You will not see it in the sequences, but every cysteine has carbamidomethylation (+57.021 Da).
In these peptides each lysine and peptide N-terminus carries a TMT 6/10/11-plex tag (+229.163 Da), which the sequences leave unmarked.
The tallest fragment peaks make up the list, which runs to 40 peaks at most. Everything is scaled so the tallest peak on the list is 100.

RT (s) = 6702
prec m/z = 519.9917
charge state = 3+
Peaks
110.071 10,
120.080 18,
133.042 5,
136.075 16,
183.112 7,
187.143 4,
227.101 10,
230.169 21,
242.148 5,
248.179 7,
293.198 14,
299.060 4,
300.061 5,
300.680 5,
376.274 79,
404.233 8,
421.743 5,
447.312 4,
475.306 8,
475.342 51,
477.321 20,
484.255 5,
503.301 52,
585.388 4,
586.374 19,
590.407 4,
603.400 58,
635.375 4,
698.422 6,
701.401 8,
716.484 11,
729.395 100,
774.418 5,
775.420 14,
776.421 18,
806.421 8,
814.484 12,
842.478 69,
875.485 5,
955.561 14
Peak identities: {"y1 +K": 376.274, "y2 +V": 475.342, "y3 +Q": 603.400, "y4 +I": 716.484, "b2 +SS": 404.233, "b3 +V": 503.301, "b5 +PE": 729.395, "b6 +L": 842.478, "b7 +I": 955.561, "y3-18": 585.388, "y3-17": 586.374, "a3": 475.306, "a5": 701.401, "a6": 814.484, "int. PE": 227.101, "int. IQ": 242.148, "tag ion": 230.169}
Possible identities:
  SSVPELIQVK (high)
Modified residues: only the fixed ones; Elemental formula: C65[13C]8H126N14[15N]2O20; Monoisotopic mass: 1556.9543 Da; Mass error: -0.7 ppm; Cleavages seen: 7 of 9; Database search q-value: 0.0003; Neutral mass: 1556.953 Da

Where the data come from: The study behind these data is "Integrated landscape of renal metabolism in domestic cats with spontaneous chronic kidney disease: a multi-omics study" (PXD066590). This one is from Felis catus. Sample conditions: material: kidney cortex. Protein cleavage by trypsin. The mass spectrometer was Orbitrap Fusion Lumos.